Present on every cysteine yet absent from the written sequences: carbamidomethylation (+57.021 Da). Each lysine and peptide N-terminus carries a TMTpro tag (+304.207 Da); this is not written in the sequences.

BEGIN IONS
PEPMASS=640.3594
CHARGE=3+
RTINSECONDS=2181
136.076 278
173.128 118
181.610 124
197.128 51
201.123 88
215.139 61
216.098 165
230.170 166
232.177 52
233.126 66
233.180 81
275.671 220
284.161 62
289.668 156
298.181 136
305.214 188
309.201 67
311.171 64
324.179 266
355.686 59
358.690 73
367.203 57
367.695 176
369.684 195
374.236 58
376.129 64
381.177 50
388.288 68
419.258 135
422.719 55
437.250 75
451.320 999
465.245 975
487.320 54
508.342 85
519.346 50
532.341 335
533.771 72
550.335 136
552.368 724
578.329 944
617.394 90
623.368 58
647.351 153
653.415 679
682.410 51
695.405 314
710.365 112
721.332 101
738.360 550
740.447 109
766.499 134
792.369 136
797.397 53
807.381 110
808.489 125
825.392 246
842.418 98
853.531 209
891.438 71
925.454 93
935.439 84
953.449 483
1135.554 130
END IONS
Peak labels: 451.320: y1 | 552.368: y2 | 653.415: y3 | 766.499: y4 | 853.531: y5 | 465.245: b1 | 578.329: b2 | 738.360: b3 | 825.392: b4 | 953.449: b5 | 807.381: b4-H2O | 935.439: b5-H2O | 1135.554: b7-H2O | 437.250: a1 | 550.335: a2 | 710.365: a3 | 797.397: a4 | 925.454: a5 | 173.128: int(LS-CO) | 197.128: int(LT-H2O) | 201.123: int(LS) | 215.139: int(LT) | 216.098: int(SQ) | 376.129: int(CSQ) | 305.214: cleaved tag
Peptide: CICSQLSLTTK, probability 99%
Theoretical neutral mass: 1918.0513 Da; Precursor mass error: +2.6 ppm; Matched intensity: 62%; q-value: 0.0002; Protein's organism: Homo sapiens; Observed mass: 1918.056 Da; Order not fixed by the main ion series: none

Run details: This one is from Homo sapiens. Urea lysis, reduction and alkylation, chloroform-methanol precipitation, LysC/trypsin digestion, TMT labelling, basic pH reversed-phase fractionation (96 concatenated to 24, 12 analysed), LC-MS/MS on Orbitrap Eclipse. For digestion, trypsin was used. Tandem mass spectra were obtained on Orbitrap Eclipse by means of HCD fragmentation.